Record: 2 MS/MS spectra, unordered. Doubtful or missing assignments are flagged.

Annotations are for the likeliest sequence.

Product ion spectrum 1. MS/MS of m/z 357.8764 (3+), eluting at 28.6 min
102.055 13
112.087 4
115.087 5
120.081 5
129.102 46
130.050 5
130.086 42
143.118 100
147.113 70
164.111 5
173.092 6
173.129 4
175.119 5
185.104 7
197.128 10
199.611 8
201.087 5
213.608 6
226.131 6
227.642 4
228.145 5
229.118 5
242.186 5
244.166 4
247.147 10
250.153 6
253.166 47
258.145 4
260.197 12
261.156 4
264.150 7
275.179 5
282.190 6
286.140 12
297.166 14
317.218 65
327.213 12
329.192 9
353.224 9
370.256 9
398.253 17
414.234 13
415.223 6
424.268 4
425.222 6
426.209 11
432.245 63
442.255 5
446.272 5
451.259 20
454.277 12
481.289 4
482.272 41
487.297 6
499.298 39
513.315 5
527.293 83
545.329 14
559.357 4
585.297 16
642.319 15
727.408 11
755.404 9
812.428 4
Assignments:
147.11: y1 +K
260.20: y2 +L
317.22: y3 +G
432.25: y4 +D
545.33: y5 +I
451.26: y8++ +RAE
327.21: b2 +[Carbamidomethyl]-LR
164.11: b2++
398.25: b3 +A
527.29: b4 +E
264.15: b4++
755.40: b6 +ID
812.43: b7 +G
129.10: y1-H2O
130.09: y1-NH3
242.19: y2-H2O
414.23: y4-H2O
415.22: y4-NH3
442.26: y8-H2O++
143.12: a1
370.26: a3
499.30: a4
727.41: a6
173.09: internal-AE-CO
201.09: internal-AE
228.15: internal-RA
229.12: internal-ID
286.14: internal-IDG
102.06: immonium E
112.09: immonium R-NH3
Peptide call: [Carbamidomethyl]-LRAEIDGLK
Certainty: 0.85
Could also be: n/a

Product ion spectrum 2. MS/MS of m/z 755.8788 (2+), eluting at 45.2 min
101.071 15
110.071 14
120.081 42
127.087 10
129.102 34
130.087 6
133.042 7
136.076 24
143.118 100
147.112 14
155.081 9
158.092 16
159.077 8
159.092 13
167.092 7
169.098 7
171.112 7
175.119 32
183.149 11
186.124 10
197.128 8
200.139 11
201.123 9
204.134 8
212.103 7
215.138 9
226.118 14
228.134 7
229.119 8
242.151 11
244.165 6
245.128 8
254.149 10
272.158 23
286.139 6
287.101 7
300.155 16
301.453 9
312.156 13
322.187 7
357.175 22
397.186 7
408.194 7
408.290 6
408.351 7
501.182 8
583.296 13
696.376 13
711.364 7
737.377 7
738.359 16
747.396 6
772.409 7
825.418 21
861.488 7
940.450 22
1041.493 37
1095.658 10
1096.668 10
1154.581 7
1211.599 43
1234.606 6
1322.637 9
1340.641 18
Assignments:
175.12: y1 +R
322.19: y2 +F
583.30: y4 +NF
696.38: y5 +I
825.42: y6 +E
940.45: y7 +D
1041.49: y8 +T
1154.58: y9 +L
1211.60: y10 +G
1340.64: y11 +E
171.11: b1 +[Carbamidomethyl]-L
300.16: b2 +E
357.18: b3 +G
158.09: y1-NH3
1322.64: y11-H2O
143.12: a1
272.16: a2
197.13: internal-LT-H2O
200.14: internal-IN-CO
215.14: internal-LT
228.13: internal-IN
120.08: immonium F
Peptide call: [Carbamidomethyl]-LEGLTDEINFFR
Certainty: 0.80
Could also be: n/a

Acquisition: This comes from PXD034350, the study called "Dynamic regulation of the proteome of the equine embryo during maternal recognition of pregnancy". Species: Equus caballus. The enzyme used for digestion was trypsin. The peptide ions were fragmented by HCD; the mass spectrometer was Q Exactive HF.